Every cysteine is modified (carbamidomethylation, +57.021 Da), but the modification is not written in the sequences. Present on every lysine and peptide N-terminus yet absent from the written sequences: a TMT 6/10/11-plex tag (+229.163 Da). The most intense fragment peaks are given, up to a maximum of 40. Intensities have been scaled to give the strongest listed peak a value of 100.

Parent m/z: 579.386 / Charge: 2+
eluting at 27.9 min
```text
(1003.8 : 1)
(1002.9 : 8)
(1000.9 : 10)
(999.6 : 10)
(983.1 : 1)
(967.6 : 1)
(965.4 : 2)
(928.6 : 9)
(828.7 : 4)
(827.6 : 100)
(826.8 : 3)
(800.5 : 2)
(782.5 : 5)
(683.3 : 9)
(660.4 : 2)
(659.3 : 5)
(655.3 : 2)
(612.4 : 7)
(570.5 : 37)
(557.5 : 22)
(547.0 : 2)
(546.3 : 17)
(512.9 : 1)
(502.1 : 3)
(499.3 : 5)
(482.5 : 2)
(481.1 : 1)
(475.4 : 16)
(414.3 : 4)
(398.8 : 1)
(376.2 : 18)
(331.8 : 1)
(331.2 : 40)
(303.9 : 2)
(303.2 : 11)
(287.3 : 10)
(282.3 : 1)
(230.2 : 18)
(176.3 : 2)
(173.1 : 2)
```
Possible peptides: {"TPALAVK": 0.99}
Modifications: only the fixed ones; Elemental formula: C48[13C]8H98N10[15N]2O13
What each peak is: 303.2 a1 | 331.2 b1 | 376.2 y1 | 414.3 y6++ | 475.4 y2 | 499.3 b3 | 546.3 y3 | 570.5 precursor-H2O++ | 612.4 b4 | 659.3 y4 | 660.4 y4 M+1 | 683.3 b5 | 782.5 b6 | 827.6 y6 | 828.7 y6 M+1

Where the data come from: Organisms in this study: Homo sapiens and Mus musculus. Sample conditions: material: sorted blood reticulocytes; method: TMT multiplexed, SPS-MS3 with FAIMS; fraction: BPRP fraction 01. Protease used: trypsin. Fragmentation was done with CID. Fragment m/z values are accurate only to about 0.5.